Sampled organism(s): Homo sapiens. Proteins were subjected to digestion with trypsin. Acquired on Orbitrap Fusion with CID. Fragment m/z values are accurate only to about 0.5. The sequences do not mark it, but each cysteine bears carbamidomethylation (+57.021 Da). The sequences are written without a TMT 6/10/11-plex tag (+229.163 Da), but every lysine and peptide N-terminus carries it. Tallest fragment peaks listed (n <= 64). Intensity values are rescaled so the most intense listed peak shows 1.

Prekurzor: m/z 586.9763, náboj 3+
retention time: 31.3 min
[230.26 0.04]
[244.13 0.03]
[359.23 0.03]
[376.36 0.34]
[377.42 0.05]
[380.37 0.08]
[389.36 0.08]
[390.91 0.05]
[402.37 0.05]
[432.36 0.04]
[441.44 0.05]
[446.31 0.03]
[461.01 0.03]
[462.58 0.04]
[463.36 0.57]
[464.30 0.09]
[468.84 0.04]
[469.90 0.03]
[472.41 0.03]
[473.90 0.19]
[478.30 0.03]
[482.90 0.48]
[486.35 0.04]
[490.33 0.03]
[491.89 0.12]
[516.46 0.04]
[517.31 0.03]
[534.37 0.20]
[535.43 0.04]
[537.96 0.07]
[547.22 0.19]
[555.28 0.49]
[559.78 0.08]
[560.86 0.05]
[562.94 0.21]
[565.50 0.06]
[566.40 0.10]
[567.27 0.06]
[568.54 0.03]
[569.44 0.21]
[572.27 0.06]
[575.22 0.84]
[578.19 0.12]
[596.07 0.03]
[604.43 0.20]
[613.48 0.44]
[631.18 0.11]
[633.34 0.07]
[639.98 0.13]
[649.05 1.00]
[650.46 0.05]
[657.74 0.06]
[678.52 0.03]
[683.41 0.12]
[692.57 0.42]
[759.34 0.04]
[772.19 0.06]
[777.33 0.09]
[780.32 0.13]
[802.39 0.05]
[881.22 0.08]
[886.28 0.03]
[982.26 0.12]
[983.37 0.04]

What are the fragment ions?
376.36 y1
463.36 y2
534.37 y3
777.33 y5
389.36 y5(2+)
490.33 y7(2+)
486.35 b2
633.34 b3
780.32 b4
881.22 b5
982.26 b6
491.89 b6(2+)
613.48 b8(2+)
692.57 b10(2+)
631.18 y4-H2O
380.37 y5-H2O(2+)
482.90 b6-H2O(2+)
604.43 b8-H2O(2+)
639.98 b9-H2O(2+)
683.41 b10-H2O(2+)
649.05 b9(2+) or y4
377.42 y1 13C
464.30 y2 13C
535.43 y3 13C
983.37 b6 13C

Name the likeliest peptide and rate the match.
1. QQFM[+15.9949]TTQDASK (99%)